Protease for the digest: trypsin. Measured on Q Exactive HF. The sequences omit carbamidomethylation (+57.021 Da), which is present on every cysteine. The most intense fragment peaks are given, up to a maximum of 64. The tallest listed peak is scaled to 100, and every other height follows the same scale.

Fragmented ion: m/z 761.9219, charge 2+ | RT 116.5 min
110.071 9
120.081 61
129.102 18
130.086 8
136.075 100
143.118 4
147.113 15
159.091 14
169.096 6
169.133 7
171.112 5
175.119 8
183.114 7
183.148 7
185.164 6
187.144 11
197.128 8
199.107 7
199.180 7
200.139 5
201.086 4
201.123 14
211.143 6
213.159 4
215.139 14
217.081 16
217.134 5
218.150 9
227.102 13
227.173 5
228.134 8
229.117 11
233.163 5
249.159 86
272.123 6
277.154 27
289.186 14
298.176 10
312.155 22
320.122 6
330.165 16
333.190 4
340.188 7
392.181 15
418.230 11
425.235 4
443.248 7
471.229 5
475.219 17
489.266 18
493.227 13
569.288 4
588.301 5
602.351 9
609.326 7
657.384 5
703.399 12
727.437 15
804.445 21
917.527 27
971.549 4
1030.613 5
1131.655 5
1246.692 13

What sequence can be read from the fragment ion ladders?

The neutral mass calculated from the precursor m/z 761.9219 and charge 2+ is 1521.829 Da.

The y ladder begins at 19.018 (water plus a proton) and is read from the C-terminus:
y1 147.113: +128.095 = K
y2 218.150: +71.037 = A
y3 289.186: +71.036 = A
y4 418.230: +129.044 = E
y5 489.266: +71.036 = A
y6 602.351: +113.085 = L/I
y7 703.399: +101.048 = T
y8 804.445: +101.046 = T
y9 917.527: +113.082 = L/I
y10 1030.613: +113.086 = L/I
y11 1131.655: +101.042 = T
y12 1246.692: +115.037 = D
Subtract the last y ion from the whole peptide (MH+): 276.14 = tentatively L/I + Y, order unknown

We read the b series from the N-terminus, starting from a proton (1.007):
b2 277.154: +276.147 = tentatively L/I + Y, order unknown
b3 392.181: +115.027 = D
b4 493.227: +101.046 = T

Reading, N- to C-terminus: [276.147 Da]DTLLTTLAEAAK (unresolved stretches are given as masses). Read L as L or I.

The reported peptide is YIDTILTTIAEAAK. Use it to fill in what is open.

The gap of 276.147 is YI, calculated 276.147.
The whole peptide comes to 1521.829 Da, against 1521.829 measured.

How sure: secure
What each peak is:
imm. Y: 136.075
a2: 249.159
b2: 277.154
y9: 917.527
internal IDT-18: 312.155
y8: 804.445
y1-18: 129.102
y5: 489.266
b4-18: 475.219
internal DT: 217.081
internal IDT: 330.165
y1: 147.113
b3: 392.181
y2-17: 201.123
internal TI: 215.139
y3: 289.186
y12: 1246.692
b4: 493.227
y7: 703.399
internal TI-28: 187.144
y4: 418.230
internal ID: 229.117
y2: 218.150
y6: 602.351
internal TI-18: 197.128
y1-17: 130.086
internal IL-28: 199.180
internal IDTI: 443.248
internal AEA: 272.123
b5-18: 588.301
y11: 1131.655
y10: 1030.613
y2-18: 200.139
internal IL: 227.173
internal AE: 201.086